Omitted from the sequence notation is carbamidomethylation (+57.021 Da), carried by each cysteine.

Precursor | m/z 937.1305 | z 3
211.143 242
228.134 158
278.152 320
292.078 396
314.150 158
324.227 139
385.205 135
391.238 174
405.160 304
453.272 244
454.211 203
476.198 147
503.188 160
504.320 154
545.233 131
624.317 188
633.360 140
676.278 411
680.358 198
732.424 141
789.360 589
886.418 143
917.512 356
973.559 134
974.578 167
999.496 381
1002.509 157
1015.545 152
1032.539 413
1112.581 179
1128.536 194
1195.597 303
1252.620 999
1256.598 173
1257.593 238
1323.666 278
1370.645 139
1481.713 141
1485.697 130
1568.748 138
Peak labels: {"278.152": "y2 +MK", "391.238": "y3 +I", "504.320": "y4 +L", "633.360": "y5 +E", "732.424": "y6 +V", "917.512": "y8 +GQ", "1032.539": "y9 +D", "1195.597": "y10 +Y", "1252.620": "y11 +G", "1323.666": "y12 +A", "1481.713": "y14 +GT", "1568.748": "y15 +S", "292.078": "b2 +MC", "405.160": "b3 +L", "476.198": "b4 +A", "676.278": "b6 +AE", "789.360": "b7 +I", "886.418": "b8 +P", "999.496": "b9 +L", "1112.581": "b10 +I", "1002.509": "y19-17(2+)", "211.143": "int. IP", "324.227": "int. IPL", "385.205": "int. LAAE", "453.272": "int. EIPL"}
Proposed peptide: MCLAAEIPLIESGTAGYDGQVELIMK, 0.99
Elemental formula: C122H201N29O40S3
Theoretical neutral mass: 2808.3748 Da
Precursor mass error: -1.8 ppm
Share of listed intensity explained: 74%
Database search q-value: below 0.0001
Probably mixed in: LNCDIQEDLFGLFCK (2+, m/z 936.44): b2 228.134, y3 454.211, b4 503.188, y5 624.317, y9 1128.536, y10 1256.598

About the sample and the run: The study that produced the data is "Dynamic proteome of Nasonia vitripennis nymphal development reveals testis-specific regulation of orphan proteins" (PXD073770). This one is from Nasonia vitripennis. Cleaved with trypsin. The peptides were measured on Q Exactive HF.